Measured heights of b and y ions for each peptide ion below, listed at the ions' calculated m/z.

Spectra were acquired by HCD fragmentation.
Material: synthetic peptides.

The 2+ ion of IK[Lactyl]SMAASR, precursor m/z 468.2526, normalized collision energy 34
> 175.119 16% <y1>
> 262.151 3% <y2>
> 314.207 9% <b2>
> 333.188 3% <y3>
> 401.239 4% <b3>
> 404.225 7% <y4>
> 411.711 4% <y7²⁺>
> 535.266 15% <y5>
> 622.298 100% <y6>
> 822.414 34% <y7>

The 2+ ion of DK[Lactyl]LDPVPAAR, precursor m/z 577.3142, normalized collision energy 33
> 175.119 50% <y1>
> 246.156 27% <y2>
> 316.150 48% <b2>
> 414.246 22% <y4>
> 429.234 10% <b3>
> 610.367 100% <y6>
> 725.394 26% <y7>
> 838.478 28% <y8>

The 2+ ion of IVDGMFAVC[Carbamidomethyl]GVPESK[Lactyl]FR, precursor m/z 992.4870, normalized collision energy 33
> 175.119 15% <y1>
> 213.160 6% <b2>
> 322.187 3% <y2>
> 328.187 5% <b3>
> 385.208 6% <b4>
> 516.249 4% <b5>
> 522.303 3% <y3>
> 609.336 14% <y4>
> 734.354 6% <b7>
> 738.378 2% <y5>
> 835.431 100% <y6>
> 934.499 9% <y7>
> 991.521 41% <y8>
> 1656.787 3% <y14>

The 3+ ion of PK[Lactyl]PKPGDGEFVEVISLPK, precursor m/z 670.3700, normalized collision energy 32
> 147.113 19% <y1>
> 244.166 97% <y2>
> 279.186 2% <y5²⁺>
> 298.176 33% <b2>
> 339.203 2% <b6²⁺>
> 357.250 16% <y3>
> 393.242 1% <y7²⁺>
> 396.716 8% <b7²⁺>
> 425.227 7% <b8²⁺>
> 444.282 32% <y4>
> 489.748 23% <b9²⁺>
> 516.310 1% <y9²⁺>
> 523.324 23% <b4>
> 557.366 28% <y5>
> 563.282 39% <b10²⁺>
> 609.342 3% <y11²⁺>
> 612.817 11% <b11²⁺>
> 620.377 2% <b5>
> 656.434 37% <y6>
> 677.338 19% <b12²⁺>
> 677.398 1% <b6>
> 726.872 7% <b13²⁺>
> 743.893 6% <y14²⁺>
> 783.414 1% <b14²⁺>
> 785.477 100% <y7>
> 792.425 12% <b7>
> 849.446 13% <b8>
> 856.467 1% <y16²⁺>
> 883.472 4% <b16²⁺>
> 884.545 24% <y8>
> 956.525 2% <y17²⁺>
> 978.489 44% <b9>
> 1031.614 13% <y9>
> 1125.557 30% <b10>
> 1160.656 1% <y10>
> 1224.626 4% <b11>
> 1332.705 1% <y12>
> 1353.668 4% <b12>
> 1389.726 1% <y13>
> 1452.737 2% <b13>
> 1486.779 1% <y14>
> 1565.821 1% <b14>